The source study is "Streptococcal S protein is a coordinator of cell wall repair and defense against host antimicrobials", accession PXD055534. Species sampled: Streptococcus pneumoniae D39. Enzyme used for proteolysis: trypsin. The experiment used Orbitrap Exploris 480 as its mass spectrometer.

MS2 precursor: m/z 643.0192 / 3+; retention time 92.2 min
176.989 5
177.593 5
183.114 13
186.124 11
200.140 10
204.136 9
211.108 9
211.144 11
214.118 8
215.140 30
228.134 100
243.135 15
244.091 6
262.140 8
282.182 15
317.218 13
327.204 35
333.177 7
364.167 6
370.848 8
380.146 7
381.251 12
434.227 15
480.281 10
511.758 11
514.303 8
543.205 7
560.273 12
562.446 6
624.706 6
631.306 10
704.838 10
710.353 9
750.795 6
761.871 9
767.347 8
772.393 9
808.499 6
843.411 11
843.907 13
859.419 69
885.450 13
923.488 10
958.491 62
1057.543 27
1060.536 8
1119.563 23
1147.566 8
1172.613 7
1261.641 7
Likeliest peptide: KENIPIIPHETVAYFR
Probability correct: 0.60
Neutral mass: 1926.036 Da
Interpreted peaks: y9 1119.563, y7-H2O^2 434.227, y7 885.450, y8^2 511.758, b7 808.499, b3-H2O^2 177.593
Likely also present: LNVVSEYYLGK, 2+, precursor 642.84. Ions: y2 204.136, b2 228.134, y3 317.218, b3 327.204, y4 480.281, y6 772.393, y7 859.419, y8 958.491